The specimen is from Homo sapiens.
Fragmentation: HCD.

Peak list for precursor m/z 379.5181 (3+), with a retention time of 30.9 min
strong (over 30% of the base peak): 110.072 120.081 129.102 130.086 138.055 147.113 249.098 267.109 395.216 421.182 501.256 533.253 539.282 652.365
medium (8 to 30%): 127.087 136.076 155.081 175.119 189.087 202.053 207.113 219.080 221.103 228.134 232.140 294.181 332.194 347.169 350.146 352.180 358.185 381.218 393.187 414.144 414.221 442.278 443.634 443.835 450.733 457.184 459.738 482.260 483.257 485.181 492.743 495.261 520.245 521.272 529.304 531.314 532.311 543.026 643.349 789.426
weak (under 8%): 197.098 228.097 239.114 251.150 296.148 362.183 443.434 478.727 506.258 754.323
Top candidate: AM[+15.9949]EHLGTSFK 0.99
Mods: oxidation on M2; Chemical formula: C49H77N13O16S; Monoisotopic mass: 1135.5332 Da; Intensity explained: 66%; Backbone bonds with an ion: 8 of 9; Source protein: Prolyl 3-hydroxylase 3 (P3H3, Q8IVL6); Protein positions: 393-402; Taxon: Homo sapiens; Precursor neutral mass: 1135.532 Da; Residues whose order the peaks leave open: T7-S8
Fragment matches: 110.072 = imm H | 120.081 = imm F | 129.102 = y(1)-H2O | 130.086 = y(1)-NH3 | 147.113 = y(1) | 155.081 = b(2)-CH4SO | 189.087 = int. TS | 219.080 = b(2) | 239.114 = int. EH-CO | 249.098 = int. EH-H2O | 251.150 = int. HL | 267.109 = int. EH | 294.181 = y(2) | 358.185 = precursor-CH4SO+++ | 395.216 = y(7)++ | 414.144 = int. M[+15.9949]EH | 421.182 = b(4)-CH4SO | 450.733 = y(8)-H2O++ | 457.184 = a(4) | 459.738 = y(8)++ | 482.260 = y(4) | 485.181 = b(4) | 501.256 = y(9)-CH4SO++ | 521.272 = y(5)-H2O | 533.253 = y(9)++ | 539.282 = y(5) | 652.365 = y(6) | 789.426 = y(7)